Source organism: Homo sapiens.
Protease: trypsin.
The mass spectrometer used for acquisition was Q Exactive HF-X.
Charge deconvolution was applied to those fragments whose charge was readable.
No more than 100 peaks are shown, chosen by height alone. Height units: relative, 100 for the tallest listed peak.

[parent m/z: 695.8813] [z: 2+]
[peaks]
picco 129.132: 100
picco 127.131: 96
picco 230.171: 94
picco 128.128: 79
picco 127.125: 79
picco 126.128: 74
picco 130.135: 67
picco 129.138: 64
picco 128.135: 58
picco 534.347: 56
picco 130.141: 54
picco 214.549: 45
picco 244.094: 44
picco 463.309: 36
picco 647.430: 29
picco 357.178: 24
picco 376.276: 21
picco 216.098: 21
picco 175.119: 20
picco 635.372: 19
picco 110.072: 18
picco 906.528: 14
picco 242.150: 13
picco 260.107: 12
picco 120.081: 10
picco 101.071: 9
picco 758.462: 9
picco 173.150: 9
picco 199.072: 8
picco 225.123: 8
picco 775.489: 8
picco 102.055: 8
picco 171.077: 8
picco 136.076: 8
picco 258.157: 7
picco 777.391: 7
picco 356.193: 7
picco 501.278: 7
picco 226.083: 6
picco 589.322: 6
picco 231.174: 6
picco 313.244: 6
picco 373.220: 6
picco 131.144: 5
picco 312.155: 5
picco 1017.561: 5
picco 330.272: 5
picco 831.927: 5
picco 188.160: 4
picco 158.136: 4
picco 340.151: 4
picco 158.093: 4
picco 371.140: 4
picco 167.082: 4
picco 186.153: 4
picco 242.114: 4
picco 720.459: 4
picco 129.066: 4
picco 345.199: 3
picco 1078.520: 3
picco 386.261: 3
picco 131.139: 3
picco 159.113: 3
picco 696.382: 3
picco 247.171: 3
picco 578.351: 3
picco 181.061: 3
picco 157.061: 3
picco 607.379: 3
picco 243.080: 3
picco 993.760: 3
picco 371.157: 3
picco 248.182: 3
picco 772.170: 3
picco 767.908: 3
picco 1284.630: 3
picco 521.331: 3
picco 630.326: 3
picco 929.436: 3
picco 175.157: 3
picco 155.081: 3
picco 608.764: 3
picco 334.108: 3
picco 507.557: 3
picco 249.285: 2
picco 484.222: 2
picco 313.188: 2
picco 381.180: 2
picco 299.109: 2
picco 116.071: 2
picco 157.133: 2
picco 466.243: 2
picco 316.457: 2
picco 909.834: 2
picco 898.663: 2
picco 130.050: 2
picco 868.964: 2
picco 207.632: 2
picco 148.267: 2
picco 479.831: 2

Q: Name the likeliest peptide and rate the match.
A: NELQMQLASK[TMT6plex] (99%)

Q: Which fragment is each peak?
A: 129.132: tag reporter; 127.131: tag reporter; 230.171: whole tag; 128.128: tag reporter; 127.125: tag reporter; 126.128: tag reporter; 130.135: tag reporter; 129.138: tag reporter; 128.135: tag reporter; 534.347: y3; 130.141: tag reporter; 244.094: b2; 463.309: y2; 647.430: y4; 357.178: b3; 376.276: y1; 216.098: a2; 906.528: y6; 101.071: imm(Q); 758.462: y5-NH3; 775.489: y5; 102.055: imm(E); 226.083: b2-H2O; 231.174: whole tag M+1; 131.144: tag reporter; 1017.561: y7-NH3; 340.151: b3-NH3; 131.139: tag reporter; 313.188: int. QLA

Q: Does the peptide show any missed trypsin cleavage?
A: The peptide contains none.

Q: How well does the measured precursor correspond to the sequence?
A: The theoretical value, m/z 695.8817, yields a relative error of -0.6 ppm.